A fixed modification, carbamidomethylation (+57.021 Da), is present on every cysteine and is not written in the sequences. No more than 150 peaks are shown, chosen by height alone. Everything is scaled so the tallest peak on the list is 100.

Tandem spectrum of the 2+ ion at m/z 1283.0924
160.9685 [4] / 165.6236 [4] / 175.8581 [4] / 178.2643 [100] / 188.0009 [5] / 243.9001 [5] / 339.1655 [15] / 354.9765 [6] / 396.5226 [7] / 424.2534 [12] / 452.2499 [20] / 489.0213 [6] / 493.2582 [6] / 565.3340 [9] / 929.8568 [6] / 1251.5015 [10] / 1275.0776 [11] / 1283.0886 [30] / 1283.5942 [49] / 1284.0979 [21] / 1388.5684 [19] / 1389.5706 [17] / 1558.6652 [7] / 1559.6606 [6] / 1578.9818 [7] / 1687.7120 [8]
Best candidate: (pyro)-QLNIIQNAEAVHFFCNYEESR (90%)
Molecular formula: C113H165N31O36S
Monoisotopic mass: 2564.1754 Da
Mass error: -2.0 ppm
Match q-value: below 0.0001
Precursor neutral mass: 2564.170 Da
Residues the ladder does not order: Q1-N3, Q6-A8, A10-V11, F13-R21
Peak annotations: 339.1655 [b_3], 424.2534 [a_4], 452.2499 [b_4], 565.3340 [b_5], 1251.5015 [y_9], 1283.0886 [precursor^2], 1283.5942 [precursor^2 13C], 1284.0979 [precursor^2 13C2], 1388.5684 [y_10], 1389.5706 [y_10 13C], 1558.6652 [y_12], 1559.6606 [y_12 13C], 1687.7120 [y_13]

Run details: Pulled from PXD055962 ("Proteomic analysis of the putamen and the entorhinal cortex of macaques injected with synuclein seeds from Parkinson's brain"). Sample details: organism: Papio (baboon). Proteins were digested with trypsin. Tandem mass spectra were obtained on Orbitrap Fusion Lumos by means of HCD fragmentation.